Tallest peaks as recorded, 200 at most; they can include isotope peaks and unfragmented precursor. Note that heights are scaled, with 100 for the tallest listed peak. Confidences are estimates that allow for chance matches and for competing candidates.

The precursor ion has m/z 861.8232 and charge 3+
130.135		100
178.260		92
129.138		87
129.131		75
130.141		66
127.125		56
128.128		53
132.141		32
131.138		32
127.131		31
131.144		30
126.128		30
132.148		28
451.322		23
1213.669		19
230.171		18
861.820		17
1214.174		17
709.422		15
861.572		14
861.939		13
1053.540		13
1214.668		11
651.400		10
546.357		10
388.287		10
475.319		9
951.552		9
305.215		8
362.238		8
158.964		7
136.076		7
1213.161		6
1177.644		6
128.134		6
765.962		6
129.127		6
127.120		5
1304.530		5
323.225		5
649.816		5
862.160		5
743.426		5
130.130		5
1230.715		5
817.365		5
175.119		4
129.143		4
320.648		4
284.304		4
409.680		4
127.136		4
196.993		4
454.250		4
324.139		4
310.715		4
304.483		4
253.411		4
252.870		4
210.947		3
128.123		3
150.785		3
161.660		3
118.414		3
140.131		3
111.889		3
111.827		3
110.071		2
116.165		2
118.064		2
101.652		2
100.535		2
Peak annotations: tag reporter at 130.135 | tag reporter at 129.138 | tag reporter at 129.131 | tag reporter at 130.141 | tag reporter at 127.125 | tag reporter at 128.128 | tag reporter at 132.141 | tag reporter at 131.138 | tag reporter at 127.131 | tag reporter at 131.144 | tag reporter at 126.128 | tag reporter at 132.148 | y1+ at 451.322 | p+++ at 861.820 | b4+ at 709.422 | y7+ at 1053.540 | y3+ at 651.400 | b3+ at 546.357 | b2+ at 475.319 | b6+ at 951.552 | tag ion at 305.215 | b1+ at 362.238 | imm(Y) at 136.076 | tag reporter at 128.134 | b8++ at 765.962 | tag reporter at 129.127 | tag reporter at 127.120 | p+++ M+1 at 862.160 | y8++ at 743.426 | tag reporter at 130.130 | tag reporter at 129.143 | tag reporter at 127.136 | tag reporter at 128.123
Putative peptide: [TMTpro]-GIAYIEFK[TMTpro]SEADAEK[TMTpro]
Probability correct: 99%
Close rivals: none
Monoisotopic mass: 2582.4414 Da
Precursor error: +2.5 ppm
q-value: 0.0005
From protein: Nucleolin (Ncl, P09405)
Taxon: Mus musculus
Precursor neutral mass: 2582.448 Da
Residues the ladder does not order: I5-E6, S9-D12, A13-E14

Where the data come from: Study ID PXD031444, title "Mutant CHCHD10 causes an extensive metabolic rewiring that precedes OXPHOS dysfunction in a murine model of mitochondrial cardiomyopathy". In terms of species, the sample is from Mus musculus. Sample conditions: material: heart. Peptides were generated by digestion with trypsin. Which instrument and fragmentation? Orbitrap Fusion Lumos and HCD.